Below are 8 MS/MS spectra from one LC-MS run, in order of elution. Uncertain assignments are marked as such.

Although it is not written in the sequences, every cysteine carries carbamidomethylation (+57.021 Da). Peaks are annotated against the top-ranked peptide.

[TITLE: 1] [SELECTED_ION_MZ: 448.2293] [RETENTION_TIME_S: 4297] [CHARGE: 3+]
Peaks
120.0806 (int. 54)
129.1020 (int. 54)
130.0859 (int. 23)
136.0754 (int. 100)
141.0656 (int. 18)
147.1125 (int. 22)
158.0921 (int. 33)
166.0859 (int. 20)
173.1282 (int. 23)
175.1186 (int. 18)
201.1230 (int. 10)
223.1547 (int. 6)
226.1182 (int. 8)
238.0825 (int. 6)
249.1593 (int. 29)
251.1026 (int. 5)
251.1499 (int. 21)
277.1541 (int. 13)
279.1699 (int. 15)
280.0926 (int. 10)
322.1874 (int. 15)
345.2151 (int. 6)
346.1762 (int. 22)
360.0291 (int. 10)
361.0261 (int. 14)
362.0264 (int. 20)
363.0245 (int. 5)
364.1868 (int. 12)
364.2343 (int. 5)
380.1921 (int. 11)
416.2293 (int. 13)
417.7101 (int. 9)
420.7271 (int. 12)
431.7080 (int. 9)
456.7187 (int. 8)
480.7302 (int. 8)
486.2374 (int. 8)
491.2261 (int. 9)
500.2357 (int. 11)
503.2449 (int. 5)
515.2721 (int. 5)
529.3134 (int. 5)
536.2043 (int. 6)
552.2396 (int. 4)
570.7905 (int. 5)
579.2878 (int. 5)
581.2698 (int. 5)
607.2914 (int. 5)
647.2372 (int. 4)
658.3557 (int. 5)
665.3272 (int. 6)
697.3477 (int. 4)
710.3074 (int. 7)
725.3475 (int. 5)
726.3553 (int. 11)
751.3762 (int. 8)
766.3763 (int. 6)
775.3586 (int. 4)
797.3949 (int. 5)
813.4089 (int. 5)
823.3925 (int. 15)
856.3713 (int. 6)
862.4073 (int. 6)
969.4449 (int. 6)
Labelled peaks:
immonium F 120.08
a2+ 158.09
y1+ 166.09
y2+ 279.17
y3+ 416.23
y8++ 515.27
y4+ 529.31
y9-NH3++ 570.79
y5+ 658.36
Plausible peptides:
1) NAQDKQELHLF | 95%
Observed mass: 1341.666 Da
Peptide ends: one end was not made by the enzyme

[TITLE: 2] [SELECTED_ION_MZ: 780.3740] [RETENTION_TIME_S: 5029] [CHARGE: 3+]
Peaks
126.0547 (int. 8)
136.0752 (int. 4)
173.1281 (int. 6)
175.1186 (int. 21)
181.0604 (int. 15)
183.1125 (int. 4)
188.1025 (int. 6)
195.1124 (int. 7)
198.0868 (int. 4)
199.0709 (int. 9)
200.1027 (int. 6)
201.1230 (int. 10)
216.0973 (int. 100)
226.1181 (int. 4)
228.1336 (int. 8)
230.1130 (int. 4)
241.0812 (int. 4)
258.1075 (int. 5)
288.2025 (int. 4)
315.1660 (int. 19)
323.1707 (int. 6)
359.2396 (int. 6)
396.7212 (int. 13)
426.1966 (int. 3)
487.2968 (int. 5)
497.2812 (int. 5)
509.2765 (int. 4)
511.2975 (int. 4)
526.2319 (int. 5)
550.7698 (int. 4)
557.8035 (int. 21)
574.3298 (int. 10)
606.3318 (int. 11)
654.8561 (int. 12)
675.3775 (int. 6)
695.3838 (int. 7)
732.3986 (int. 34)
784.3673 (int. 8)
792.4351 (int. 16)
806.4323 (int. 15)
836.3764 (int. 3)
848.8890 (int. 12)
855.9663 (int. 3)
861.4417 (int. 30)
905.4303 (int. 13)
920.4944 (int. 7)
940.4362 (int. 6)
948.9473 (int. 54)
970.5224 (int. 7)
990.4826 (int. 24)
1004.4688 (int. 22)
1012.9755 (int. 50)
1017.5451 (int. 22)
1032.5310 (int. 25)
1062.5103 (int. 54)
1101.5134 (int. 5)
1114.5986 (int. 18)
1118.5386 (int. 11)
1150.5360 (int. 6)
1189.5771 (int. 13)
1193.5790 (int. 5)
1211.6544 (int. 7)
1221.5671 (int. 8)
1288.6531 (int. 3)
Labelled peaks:
internal SL-CO 173.13
y1+ 175.12
internal SL-H2O 183.11
a2+ 188.10
b2-H2O+ 198.09
b2-NH3+ 199.07
internal AQ 200.10
internal SL 201.12
b2+ 216.10
internal QV 228.13
internal EQ-CO 230.11
internal EQ 258.11
y2+ 288.20
b3+ 315.17
y3+ 359.24
b4-NH3+ 426.20
y4+ 487.30
y10-H2O++ 550.77
y5+ 574.33
y6+ 675.38
y7+ 732.40
y14++ 784.37
y15++ 848.89
y8+ 861.44
y16++ 905.43
y17-NH3++ 940.44
y17++ 948.95
y9+ 990.48
y18-NH3++ 1004.47
y18++ 1012.98
y19++ 1062.51
y10-NH3+ 1101.51
y10+ 1118.54
b10+ 1150.54
y11+ 1189.58
a11+ 1193.58
b11+ 1221.57
y12+ 1288.65
Plausible peptides:
1) SQVQSLEQEVAQEEGTSQALR with a sodium ion in place of a proton (+21.982 Da); the site is not settled | 90%
From protein: Centrosomal protein of 85 kDa (CEP85, Q6P2H3)
Observed mass: 2338.100 Da

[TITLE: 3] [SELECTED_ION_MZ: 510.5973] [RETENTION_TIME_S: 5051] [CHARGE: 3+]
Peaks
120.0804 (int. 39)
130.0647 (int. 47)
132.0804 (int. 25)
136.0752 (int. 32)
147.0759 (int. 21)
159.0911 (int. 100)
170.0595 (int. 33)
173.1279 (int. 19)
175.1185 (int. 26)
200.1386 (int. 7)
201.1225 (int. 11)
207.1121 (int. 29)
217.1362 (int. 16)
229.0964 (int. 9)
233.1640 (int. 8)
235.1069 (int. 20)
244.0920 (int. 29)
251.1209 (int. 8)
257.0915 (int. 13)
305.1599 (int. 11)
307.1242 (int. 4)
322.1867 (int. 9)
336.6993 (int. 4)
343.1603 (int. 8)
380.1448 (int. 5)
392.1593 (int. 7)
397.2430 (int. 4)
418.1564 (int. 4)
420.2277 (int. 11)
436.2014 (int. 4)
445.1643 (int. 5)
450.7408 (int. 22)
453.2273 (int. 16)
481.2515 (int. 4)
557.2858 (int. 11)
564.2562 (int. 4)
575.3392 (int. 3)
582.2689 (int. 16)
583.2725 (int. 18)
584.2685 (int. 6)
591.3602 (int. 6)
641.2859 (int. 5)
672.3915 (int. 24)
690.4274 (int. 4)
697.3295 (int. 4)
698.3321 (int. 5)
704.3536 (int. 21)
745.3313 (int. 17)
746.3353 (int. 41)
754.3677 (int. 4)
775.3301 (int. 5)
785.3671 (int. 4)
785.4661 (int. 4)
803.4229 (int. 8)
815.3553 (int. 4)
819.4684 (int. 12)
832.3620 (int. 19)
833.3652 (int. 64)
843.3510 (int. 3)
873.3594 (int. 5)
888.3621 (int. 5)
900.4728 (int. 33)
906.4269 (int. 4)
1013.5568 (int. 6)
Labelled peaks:
immonium F 120.08
a2+ 147.08
b4+ 418.16
y3+ 420.23
y7++ 450.74
y4+ 557.29
y5+ 704.35
y6+ 803.42
y7+ 900.47
y8+ 1013.56
Plausible peptides:
1) SSDQVLPVFHCLK | 95%
From protein: tRNA (guanosine(18)-2'-O)-methyltransferase TARBP1 (TARBP1, Q13395)
Observed mass: 1528.770 Da
Peptide ends: one end was not made by the enzyme

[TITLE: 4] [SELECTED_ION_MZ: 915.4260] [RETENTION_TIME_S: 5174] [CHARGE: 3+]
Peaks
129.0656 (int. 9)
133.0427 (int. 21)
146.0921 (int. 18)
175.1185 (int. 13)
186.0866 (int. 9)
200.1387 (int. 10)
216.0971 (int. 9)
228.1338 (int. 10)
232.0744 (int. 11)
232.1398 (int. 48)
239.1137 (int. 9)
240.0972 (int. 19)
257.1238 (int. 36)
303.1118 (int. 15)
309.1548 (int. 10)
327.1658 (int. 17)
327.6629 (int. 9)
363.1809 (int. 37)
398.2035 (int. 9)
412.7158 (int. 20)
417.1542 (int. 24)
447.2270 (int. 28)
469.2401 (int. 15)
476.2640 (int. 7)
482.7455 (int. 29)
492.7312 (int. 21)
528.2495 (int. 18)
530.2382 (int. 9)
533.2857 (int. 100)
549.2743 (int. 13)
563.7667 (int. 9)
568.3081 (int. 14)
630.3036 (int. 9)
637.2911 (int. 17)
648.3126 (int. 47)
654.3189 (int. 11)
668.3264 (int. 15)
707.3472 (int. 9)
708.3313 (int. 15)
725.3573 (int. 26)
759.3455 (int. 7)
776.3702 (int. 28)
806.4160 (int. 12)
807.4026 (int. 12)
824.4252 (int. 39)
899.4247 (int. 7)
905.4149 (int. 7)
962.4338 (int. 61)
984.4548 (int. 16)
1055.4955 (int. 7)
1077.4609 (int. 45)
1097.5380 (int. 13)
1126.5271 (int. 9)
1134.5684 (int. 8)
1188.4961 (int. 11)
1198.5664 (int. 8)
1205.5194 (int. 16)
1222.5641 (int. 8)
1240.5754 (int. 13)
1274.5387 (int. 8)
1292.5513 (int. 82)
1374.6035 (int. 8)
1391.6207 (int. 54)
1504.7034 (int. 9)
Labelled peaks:
immonium C(cam) 133.04
y1+ 175.12
internal AN 186.09
internal NI-CO 200.14
internal SQ 216.10
internal NI 228.13
internal CA 232.07
y2+ 232.14
b2-H2O+ 239.11
b2-NH3+ 240.10
b2+ 257.12
internal CAA 303.11
internal QPT-H2O 309.15
internal QPT 327.17
y3+ 363.18
internal PTQA 398.20
internal CAAN 417.15
internal PTQAA 469.24
y4+ 476.26
y5+ 533.29
internal PTQAAV 568.31
b6-NH3+ 637.29
y6+ 648.31
b6+ 654.32
b7-H2O+ 707.35
b7-NH3+ 708.33
b7+ 725.36
y7-NH3+ 759.35
y7+ 776.37
b8-H2O+ 806.42
b8-NH3+ 807.40
b8+ 824.43
y8+ 905.41
y9+ 962.43
b9+ 984.45
b10+ 1055.50
y10+ 1077.46
b11+ 1126.53
y11-NH3+ 1188.50
y11+ 1205.52
b12-H2O+ 1222.56
b12+ 1240.58
y12-H2O+ 1274.54
y12+ 1292.55
y13-NH3+ 1374.60
y13+ 1391.62
y14+ 1504.70
Plausible peptides:
1) QQPTQAAVCAANIVSQDGEQN[Deamidated]GLMGR | 99%
From protein: F-actin-uncapping protein LRRC16A (CARMIL1, Q5VZK9)
Observed mass: 2743.256 Da

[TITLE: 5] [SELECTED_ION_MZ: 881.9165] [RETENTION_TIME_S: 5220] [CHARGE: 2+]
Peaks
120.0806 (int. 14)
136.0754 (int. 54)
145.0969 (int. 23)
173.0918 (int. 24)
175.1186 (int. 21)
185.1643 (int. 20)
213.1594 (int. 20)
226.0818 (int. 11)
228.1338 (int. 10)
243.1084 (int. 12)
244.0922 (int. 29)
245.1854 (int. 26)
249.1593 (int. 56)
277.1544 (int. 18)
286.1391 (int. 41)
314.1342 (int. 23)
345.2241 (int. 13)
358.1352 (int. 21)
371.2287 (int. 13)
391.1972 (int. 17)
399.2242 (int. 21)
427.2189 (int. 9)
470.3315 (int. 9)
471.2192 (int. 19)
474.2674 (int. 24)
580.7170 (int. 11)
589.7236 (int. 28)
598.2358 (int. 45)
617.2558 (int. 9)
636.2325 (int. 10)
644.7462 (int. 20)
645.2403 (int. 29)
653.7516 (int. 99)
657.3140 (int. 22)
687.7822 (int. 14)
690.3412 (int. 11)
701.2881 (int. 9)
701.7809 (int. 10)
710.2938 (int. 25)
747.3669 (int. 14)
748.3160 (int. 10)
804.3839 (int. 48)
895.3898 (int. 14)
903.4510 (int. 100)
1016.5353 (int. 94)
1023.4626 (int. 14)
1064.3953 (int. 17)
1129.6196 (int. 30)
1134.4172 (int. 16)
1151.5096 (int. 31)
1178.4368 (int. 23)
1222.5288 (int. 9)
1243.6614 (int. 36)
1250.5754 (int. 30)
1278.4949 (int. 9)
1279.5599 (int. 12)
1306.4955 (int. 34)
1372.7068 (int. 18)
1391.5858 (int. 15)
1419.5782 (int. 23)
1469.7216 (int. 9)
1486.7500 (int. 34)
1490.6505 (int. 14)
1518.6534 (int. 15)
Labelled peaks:
a2+ 145.10
b2+ 173.09
y2+ 245.19
b10-H2O++ 580.72
b10++ 589.72
b11-H2O++ 644.75
b11-NH3++ 645.24
b11++ 653.75
b12-H2O++ 701.29
b12-NH3++ 701.78
b12++ 710.29
b9+ 1064.40
b10+ 1178.44
a11+ 1278.49
b11+ 1306.50
a12+ 1391.59
b12+ 1419.58
a13+ 1490.65
b13+ 1518.65
Plausible peptides:
1) TASDDRECENQLVLL | 75%
2) something else | 25%
Observed mass: 1761.818 Da

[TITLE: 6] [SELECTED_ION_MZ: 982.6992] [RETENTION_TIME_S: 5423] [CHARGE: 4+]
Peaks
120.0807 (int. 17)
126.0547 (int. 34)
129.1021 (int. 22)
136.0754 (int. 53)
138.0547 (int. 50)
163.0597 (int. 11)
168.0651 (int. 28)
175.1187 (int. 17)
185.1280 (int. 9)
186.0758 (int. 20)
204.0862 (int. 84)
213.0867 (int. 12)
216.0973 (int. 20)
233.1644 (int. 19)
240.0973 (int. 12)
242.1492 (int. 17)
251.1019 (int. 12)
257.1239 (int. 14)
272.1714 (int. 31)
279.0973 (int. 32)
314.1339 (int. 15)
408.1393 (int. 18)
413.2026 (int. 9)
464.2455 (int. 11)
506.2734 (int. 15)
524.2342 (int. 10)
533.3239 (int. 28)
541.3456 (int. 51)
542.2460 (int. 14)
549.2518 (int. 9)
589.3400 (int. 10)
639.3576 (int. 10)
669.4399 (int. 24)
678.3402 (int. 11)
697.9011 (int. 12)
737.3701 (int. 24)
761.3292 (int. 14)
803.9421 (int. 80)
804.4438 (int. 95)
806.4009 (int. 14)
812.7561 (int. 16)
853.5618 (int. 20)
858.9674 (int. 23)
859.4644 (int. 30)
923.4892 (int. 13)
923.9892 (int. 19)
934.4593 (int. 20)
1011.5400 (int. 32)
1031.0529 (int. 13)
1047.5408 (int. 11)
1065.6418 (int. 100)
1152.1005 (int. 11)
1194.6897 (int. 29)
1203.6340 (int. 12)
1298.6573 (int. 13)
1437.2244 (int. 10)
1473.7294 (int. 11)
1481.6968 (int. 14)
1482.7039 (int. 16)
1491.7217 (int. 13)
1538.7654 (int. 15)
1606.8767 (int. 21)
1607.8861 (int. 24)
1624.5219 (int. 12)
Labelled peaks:
immonium Y 136.08
y1+ 175.12
internal AI 185.13
internal PD 213.09
internal SQ 216.10
internal QL 242.15
a2+ 251.10
internal QQ 257.12
b2+ 279.10
internal PDT 314.13
b3+ 408.14
internal PDTV 413.20
y10++ 533.32
y5+ 541.35
internal PDTVE 542.25
y6+ 669.44
y13++ 697.90
y15++ 803.94
y15++ M+1 804.44
y8+ 853.56
y16-H2O++ 858.97
y16-NH3++ 859.46
y17-NH3++ 923.49
y17-NH3++ M+1 923.99
y10+ 1065.64
y11+ 1194.69
y15+ 1606.88
y15+ M+1 1607.89
b14+ 1624.52
Plausible peptides:
1) YDEEGGGEEDQDYDLSQLQQPDTVEPDAIKPVGIR + a sodium ion in place of a proton (+21.982 Da) (site open) | 40%
2) something else | 60%
Observed mass: 3926.768 Da

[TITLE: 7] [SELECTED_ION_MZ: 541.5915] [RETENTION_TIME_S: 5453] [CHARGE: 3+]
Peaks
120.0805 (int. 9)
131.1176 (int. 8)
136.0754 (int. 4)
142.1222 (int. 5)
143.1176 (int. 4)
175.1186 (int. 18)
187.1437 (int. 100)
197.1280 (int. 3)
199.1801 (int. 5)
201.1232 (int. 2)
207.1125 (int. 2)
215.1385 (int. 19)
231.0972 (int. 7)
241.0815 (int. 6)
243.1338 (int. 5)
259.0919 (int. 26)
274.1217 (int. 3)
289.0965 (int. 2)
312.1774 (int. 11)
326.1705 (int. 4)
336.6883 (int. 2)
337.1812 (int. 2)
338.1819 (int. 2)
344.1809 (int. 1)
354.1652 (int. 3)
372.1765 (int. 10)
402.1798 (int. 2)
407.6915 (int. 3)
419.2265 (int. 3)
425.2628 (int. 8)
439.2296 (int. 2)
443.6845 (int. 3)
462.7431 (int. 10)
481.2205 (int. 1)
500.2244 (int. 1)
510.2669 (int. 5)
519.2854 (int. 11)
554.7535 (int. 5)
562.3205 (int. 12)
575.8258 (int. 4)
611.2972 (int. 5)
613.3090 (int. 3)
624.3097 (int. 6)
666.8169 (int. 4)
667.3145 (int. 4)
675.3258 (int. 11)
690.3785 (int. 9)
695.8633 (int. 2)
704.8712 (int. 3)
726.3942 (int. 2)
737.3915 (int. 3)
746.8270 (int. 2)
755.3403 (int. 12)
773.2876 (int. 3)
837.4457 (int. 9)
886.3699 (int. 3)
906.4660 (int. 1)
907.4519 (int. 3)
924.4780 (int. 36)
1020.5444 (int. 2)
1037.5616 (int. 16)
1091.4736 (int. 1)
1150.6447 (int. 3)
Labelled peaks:
immonium F 120.08
immonium Y 136.08
y1+ 175.12
b2+ 274.12
y2+ 338.18
b3+ 402.18
y3+ 439.23
y8++ 481.22
y4+ 510.27
y9++ 554.75
y10++ 611.30
y5+ 624.31
y11-NH3++ 666.82
y11-NH3++ M+1 667.31
y11++ 675.33
y6+ 737.39
y12-NH3++ 746.83
y12++ 755.34
b7+ 886.37
y9-NH3+ 1091.47
Plausible peptides:
1) LCQIFSDLNATYR + a sodium ion in place of a proton (+21.982 Da) (site open) | 90%
Observed mass: 1621.753 Da

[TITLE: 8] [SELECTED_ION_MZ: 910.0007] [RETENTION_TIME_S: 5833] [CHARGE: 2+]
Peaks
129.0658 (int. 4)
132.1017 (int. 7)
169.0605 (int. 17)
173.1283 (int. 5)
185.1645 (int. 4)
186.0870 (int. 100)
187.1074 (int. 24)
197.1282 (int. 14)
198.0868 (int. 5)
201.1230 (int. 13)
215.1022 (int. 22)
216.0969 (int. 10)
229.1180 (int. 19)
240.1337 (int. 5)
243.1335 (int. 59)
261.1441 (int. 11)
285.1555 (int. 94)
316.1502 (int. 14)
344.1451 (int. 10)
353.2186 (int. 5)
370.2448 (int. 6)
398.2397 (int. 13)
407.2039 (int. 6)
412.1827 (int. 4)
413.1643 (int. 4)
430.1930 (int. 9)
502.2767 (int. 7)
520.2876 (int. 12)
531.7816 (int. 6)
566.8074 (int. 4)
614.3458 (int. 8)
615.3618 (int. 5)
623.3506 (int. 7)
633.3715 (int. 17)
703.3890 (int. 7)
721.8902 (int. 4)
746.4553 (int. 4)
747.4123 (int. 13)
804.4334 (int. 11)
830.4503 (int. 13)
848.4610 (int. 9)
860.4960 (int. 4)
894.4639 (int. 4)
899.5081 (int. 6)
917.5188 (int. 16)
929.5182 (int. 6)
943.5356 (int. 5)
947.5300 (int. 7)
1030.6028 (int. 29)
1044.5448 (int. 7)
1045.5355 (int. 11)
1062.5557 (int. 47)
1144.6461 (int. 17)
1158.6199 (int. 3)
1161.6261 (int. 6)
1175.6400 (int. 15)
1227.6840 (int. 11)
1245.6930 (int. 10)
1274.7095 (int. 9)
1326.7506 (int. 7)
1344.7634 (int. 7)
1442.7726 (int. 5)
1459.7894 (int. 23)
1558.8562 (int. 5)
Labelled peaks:
y1+ 132.10
b2-NH3+ 169.06
internal TV-CO 173.13
b2+ 186.09
internal VD-CO 187.11
internal NT-H2O 198.09
internal TV 201.12
internal VD 215.10
internal NT 216.10
internal VE 229.12
y2-H2O+ 243.13
y2+ 261.14
b3+ 285.16
internal TVD 316.15
internal DVE 344.15
a4+ 370.24
b4+ 398.24
internal PAHT 407.20
internal NTVD 430.19
internal PAHTL 520.29
b12-H2O++ 614.35
b12++ 623.35
internal PAHTLL 633.37
b7+ 703.39
b14-NH3++ 721.89
b8+ 804.43
b9-H2O+ 899.51
b9+ 917.52
b10+ 1030.60
b11+ 1144.65
b12-H2O+ 1227.68
b12+ 1245.69
b13-H2O+ 1326.75
b13+ 1344.76
b14-NH3+ 1442.77
b14+ 1459.79
b15+ 1558.86
Plausible peptides:
1) GQVLPAHTLLNTVDVEL | 99%
Observed mass: 1817.987 Da
Peptide ends: one end was not made by the enzyme

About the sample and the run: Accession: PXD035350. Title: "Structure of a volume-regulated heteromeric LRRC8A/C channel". Organisms in this study: Homo sapiens and Mus musculus. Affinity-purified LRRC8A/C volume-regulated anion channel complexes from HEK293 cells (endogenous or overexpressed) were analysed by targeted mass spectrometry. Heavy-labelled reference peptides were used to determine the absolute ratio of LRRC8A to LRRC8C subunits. Peptides were generated by digestion with trypsin. Tandem mass spectra were obtained on Orbitrap Exploris 480.